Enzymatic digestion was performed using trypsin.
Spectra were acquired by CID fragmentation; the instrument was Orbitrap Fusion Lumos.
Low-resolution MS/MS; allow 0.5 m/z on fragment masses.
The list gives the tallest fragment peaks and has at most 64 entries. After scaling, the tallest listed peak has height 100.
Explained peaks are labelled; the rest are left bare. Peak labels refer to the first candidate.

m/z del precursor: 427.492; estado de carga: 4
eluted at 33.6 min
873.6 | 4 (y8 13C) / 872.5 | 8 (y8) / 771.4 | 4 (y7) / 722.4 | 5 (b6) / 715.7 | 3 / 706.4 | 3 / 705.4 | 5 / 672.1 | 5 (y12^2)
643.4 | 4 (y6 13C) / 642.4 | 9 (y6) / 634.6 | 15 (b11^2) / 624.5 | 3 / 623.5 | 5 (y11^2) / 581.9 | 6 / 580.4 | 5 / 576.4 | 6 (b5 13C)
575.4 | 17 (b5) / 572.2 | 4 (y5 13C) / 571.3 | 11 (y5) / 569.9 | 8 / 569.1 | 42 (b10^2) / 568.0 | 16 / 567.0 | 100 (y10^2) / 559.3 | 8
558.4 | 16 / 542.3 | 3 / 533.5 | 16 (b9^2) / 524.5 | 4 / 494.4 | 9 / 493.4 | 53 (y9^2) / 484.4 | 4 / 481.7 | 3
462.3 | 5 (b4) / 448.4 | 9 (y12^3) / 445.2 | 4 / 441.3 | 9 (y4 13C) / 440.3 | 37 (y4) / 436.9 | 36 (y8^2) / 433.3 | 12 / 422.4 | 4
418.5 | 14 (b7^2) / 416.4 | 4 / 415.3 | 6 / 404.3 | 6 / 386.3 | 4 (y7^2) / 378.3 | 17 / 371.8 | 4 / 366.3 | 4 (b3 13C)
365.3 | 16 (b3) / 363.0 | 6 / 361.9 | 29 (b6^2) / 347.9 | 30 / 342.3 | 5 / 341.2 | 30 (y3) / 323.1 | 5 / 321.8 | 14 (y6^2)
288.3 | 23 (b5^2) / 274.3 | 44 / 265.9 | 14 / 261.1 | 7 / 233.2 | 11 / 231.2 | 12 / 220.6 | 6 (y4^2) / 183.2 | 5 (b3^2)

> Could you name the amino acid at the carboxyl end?
K, that is, lysine.

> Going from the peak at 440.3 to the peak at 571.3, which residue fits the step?
Gap 131.0: methionine (M), residue mass 131.0.

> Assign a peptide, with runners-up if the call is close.
KHVPIFITEAMVGHK, 99%